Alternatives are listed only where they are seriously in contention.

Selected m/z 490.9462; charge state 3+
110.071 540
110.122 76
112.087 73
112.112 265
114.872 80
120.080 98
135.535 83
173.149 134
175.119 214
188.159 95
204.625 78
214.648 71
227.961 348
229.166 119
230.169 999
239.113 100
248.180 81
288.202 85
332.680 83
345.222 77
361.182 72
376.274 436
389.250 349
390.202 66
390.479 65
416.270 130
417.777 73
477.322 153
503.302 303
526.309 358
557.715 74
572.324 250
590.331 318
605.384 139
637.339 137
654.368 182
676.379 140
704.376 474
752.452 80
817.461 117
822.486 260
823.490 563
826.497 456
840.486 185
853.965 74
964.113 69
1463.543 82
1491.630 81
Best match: [+229.1629]-VSSSNLQHTLR
Assignment confidence: 99%
Not ruled out: n/a
Monoisotopic mass: 1469.8153 Da; Precursor error: +1.0 ppm; Share of listed intensity explained: 50%; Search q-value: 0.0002; Taxon: Drosophila melanogaster; Observed mass: 1469.817 Da; Order taken from the database: V1-S2
Fragment annotation:
- imm. H, 110.071
- imm. R-NH3, 112.087
- y1, 175.119
- intact tag, 230.169
- y2, 288.202
- y3, 389.250
- b2, 416.270
- b3, 503.302
- y4, 526.309
- b4-H2O, 572.324
- b4, 590.331
- y5-NH3, 637.339
- y5, 654.368
- a5, 676.379
- b5, 704.376
- b6, 817.461

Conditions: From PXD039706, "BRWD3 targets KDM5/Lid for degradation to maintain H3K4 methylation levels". Taxonomy: Drosophila melanogaster. Experimental condition: material: embryos; time: 18-24 h after egg laying; extract: anti-HA immunoprecipitation; mixed conditions: BRWD3-HA IP and Oregon-R control IP, 3 replicates each. Enzymatic digestion was performed using trypsin. MS instrument: Orbitrap Fusion | fragmentation: HCD.